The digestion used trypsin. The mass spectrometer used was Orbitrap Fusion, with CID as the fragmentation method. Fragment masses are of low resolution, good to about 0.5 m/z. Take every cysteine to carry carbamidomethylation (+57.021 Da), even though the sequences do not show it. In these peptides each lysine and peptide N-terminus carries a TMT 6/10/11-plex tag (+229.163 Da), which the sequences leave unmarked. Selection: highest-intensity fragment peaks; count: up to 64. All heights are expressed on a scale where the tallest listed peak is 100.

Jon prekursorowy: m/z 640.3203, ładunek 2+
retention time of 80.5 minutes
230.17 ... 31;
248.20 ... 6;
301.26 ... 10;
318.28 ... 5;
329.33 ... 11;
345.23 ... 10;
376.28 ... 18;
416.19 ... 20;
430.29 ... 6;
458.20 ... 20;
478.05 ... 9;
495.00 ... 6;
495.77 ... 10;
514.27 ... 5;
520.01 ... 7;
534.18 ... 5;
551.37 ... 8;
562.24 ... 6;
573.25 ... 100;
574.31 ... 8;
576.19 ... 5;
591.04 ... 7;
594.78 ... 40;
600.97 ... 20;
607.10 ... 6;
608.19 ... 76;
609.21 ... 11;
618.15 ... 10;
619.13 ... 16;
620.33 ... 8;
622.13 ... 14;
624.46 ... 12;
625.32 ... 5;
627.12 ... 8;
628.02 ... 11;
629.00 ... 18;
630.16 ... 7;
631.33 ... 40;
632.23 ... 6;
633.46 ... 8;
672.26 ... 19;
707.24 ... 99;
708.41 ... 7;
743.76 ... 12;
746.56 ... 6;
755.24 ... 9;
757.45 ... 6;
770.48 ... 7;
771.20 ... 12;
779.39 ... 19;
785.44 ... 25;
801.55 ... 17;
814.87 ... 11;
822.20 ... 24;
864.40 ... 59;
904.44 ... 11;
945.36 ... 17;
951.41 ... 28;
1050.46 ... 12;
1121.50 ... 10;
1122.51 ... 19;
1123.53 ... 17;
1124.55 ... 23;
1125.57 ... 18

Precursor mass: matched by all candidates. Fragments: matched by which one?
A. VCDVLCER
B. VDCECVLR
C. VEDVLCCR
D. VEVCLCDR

VEDVLCCR, candidate C. How many b and y ions does each candidate match? 2 for A, 2 for B, 11 for C and 4 for D.

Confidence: 0.99
Peak annotations: 573.25: b3 | 707.24: y5 | 608.19: y4 | 631.33: prec-H2O++ | 951.41: y7 | 785.44: b5 | 822.20: y6 | 458.20: b2 | 672.26: b4 | 945.36: b6 | 609.21: y4 isotope | 301.26: a1 | 478.05: y3-NH3 | 574.31: b3 isotope | 708.41: y5 isotope | 430.29: a2 | 495.00: y3 | 757.45: a5